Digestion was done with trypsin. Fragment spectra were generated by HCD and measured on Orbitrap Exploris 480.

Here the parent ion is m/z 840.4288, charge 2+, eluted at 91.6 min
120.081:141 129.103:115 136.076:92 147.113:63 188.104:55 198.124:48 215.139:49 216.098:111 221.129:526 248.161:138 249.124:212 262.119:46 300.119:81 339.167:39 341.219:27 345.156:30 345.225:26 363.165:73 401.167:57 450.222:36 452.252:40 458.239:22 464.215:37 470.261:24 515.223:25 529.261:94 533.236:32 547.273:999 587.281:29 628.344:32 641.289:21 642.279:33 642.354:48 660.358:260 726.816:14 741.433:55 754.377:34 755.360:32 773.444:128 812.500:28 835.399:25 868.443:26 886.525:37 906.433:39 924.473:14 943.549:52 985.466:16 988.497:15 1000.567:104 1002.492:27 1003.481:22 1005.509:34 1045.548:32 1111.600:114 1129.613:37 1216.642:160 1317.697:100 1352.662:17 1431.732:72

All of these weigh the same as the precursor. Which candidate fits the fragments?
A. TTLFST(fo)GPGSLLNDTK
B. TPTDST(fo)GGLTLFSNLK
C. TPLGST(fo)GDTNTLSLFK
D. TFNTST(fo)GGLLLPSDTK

Candidate D. How many b and y ions match? 2 for A, 1 for B, 1 for C and 16 for D.

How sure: very likely, 90%
Peak annotations:
147.11  y1
248.16  y2
450.22  y4
547.27  y5
660.36  y6
773.44  y7
886.53  y8
943.55  y9
1000.57  y10
1129.61  y11
1216.64  y12
1317.70  y13
1431.73  y14
249.12  b2
363.17  b3
464.22  b4
129.10  y1-H2O
529.26  y5-H2O
642.35  y6-H2O
1111.60  y11-H2O
345.16  b3-H2O
533.24  b5-H2O
1002.49  b10-H2O
1003.48  b10-NH3
221.13  a2
188.10  internal-NT-CO
216.10  internal-NT
262.12  internal-FN
300.12  internal-PSD
341.22  internal-GGLL
401.17  internal-PSDT
120.08  imm F